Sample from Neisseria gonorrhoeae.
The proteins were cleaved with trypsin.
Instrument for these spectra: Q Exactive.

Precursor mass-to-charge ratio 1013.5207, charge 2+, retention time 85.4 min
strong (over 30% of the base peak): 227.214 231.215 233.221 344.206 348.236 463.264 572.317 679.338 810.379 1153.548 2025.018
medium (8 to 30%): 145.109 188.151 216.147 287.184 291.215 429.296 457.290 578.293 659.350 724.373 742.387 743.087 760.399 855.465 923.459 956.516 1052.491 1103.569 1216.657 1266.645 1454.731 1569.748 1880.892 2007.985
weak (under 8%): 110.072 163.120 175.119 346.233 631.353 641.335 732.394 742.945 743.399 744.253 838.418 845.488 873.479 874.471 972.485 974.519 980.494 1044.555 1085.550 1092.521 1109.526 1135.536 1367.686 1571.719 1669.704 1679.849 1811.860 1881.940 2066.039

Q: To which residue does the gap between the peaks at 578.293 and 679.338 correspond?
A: The gap equals 101.045 and corresponds to threonine (T), which has a residue mass of 101.048.

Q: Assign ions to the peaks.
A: y(1) +K(itraq4) 291.215, y(2) +G 348.236, y(3) +N(deam) 463.264, y(4) +D 578.293, y(5) +T 679.338, y(6) +M 810.379, y(7) +I 923.459, y(9) +TE 1153.548, y(10) +I 1266.645, y(11) +T 1367.686, y(12) +S 1454.731, y(13) +D 1569.748, b(1) +(itraq4)-A 216.147, b(2) +A 287.184, b(3) +G 344.206, b(4) +I 457.290, b(5) +D 572.317, b(6) +S 659.350, b(7) +T 760.399, b(8) +I 873.479, b(9) +T 974.519, b(10) +E 1103.569, b(11) +I 1216.657, y(9)-H2O 1135.536, b(6)-H2O 641.335, b(7)-H2O 742.387, b(8)-H2O 855.465, b(9)-H2O 956.516, b(10)-H2O 1085.550, a(1) 188.151, a(4) 429.296, a(6) 631.353, a(8) 845.488, whole tag 145.109

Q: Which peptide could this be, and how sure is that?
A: (itraq4)-AAGIDSTITEIMTDN(deam)GK(itraq4)
Probability correct: 0.99

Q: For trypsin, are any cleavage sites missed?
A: No missed cleavages.

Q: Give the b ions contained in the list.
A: b1, b2, b3, b4, b5, b6, b7, b8, b9, b10 and b11.